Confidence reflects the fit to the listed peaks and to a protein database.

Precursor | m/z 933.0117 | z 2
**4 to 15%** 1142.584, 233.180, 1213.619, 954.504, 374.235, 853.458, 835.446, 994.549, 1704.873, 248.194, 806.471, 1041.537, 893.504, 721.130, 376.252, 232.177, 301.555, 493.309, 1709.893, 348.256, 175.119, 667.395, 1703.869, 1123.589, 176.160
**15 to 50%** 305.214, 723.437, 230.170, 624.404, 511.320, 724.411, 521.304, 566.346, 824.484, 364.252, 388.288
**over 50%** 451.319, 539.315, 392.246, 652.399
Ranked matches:
#1 (+304.21)-SFIATSTEGTDK(+304.21) (prob. 99%)
PTMs: a TMTpro tag on the N-terminus and a TMTpro tag on K12
Formula: C69[13C]14H135N15[15N]4O28
Monoisotopic mass: 1864.0075 Da
Mass error: +0.7 ppm
Share of listed intensity explained: 81%
Cleavages seen: 11 of 11
Organism: Rattus norvegicus
Neutral mass: 1864.009 Da
Ions assigned: 451.319 -> y1+, 566.346 -> y2+, 667.395 -> y3+, 724.411 -> y4+, 853.458 -> y5+, 954.504 -> y6+, 1041.537 -> y7+, 1142.584 -> y8+, 1213.619 -> y9+, 392.246 -> b1+, 539.315 -> b2+, 652.399 -> b3+, 723.437 -> b4+, 824.484 -> b5+, 835.446 -> y5-H2O+, 521.304 -> b2-H2O+, 806.471 -> b5-H2O+, 893.504 -> b6-H2O+, 994.549 -> b7-H2O+, 1123.589 -> b8-H2O+, 364.252 -> a1+, 511.320 -> a2+, 624.404 -> a3+, 305.214 -> cleaved tag

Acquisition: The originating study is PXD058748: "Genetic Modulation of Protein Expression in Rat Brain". The biological source of the sample is Rattus norvegicus. Recorded for this sample: material: whole brain. Digest: trypsin. Setup: Orbitrap Fusion, HCD.